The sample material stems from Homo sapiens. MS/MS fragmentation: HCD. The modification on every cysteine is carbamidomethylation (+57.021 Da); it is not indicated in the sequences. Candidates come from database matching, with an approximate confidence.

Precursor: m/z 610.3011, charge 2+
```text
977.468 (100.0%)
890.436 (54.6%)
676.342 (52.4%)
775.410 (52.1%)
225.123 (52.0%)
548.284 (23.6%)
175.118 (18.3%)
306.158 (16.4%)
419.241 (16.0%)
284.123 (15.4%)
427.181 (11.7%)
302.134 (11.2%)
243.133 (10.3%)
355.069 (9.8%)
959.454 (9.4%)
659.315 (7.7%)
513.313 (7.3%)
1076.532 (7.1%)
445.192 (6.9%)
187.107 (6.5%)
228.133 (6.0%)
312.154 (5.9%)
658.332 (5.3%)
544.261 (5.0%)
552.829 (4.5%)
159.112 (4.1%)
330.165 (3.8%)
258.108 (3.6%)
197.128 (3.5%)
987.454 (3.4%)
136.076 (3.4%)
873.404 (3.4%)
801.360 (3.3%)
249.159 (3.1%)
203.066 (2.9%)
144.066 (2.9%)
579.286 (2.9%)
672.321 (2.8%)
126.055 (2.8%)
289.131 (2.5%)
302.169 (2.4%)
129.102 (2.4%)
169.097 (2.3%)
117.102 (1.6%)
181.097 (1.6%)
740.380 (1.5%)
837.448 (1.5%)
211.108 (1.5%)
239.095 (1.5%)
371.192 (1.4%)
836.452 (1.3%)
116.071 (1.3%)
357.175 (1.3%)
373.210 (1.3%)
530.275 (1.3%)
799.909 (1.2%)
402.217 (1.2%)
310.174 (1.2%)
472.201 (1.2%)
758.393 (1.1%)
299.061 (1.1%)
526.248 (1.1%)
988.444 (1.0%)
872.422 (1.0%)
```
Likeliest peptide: (+42.01)-TVSDVQELMR (confidence 99%)
Molecular formula: C50H86N14O19S; Calculated mass: 1218.5914 Da; Precursor error: -3.1 ppm; Intensity explained: 90%; Protein match: 26S proteasome non-ATPase regulatory subunit 9 (PSMD9, O00233); Location: 19-28; Observed mass: 1218.588 Da; Stretches of unproven order: none
Fragment ions: [(116.071, "a1"), (144.066, "b1"), (159.112, "internal VS-28"), (169.097, "internal VS-18"), (175.118, "y1"), (187.107, "internal VS"), (203.066, "internal SD"), (225.123, "b2-18"), (228.133, "internal VQ"), (243.133, "b2"), (258.108, "internal QE"), (284.123, "internal VSD-18"), (289.131, "y2-17"), (302.134, "internal VSD"), (302.169, "a3"), (306.158, "y2"), (312.154, "b3-18"), (330.165, "b3"), (357.175, "internal VQE"), (371.192, "internal QEL"), (402.217, "y3-17"), (419.241, "y3"), (427.181, "b4-18"), (445.192, "b4"), (472.201, "internal DVQE"), (526.248, "b5-18"), (530.275, "y4-18"), (544.261, "b5"), (548.284, "y4"), (658.332, "y5-18"), (659.315, "y5-17"), (672.321, "b6"), (676.342, "y5"), (775.410, "y6"), (801.360, "b7"), (872.422, "y7-18"), (873.404, "y7-17"), (890.436, "y7"), (959.454, "y8-18"), (977.468, "y8"), (1076.532, "y9")]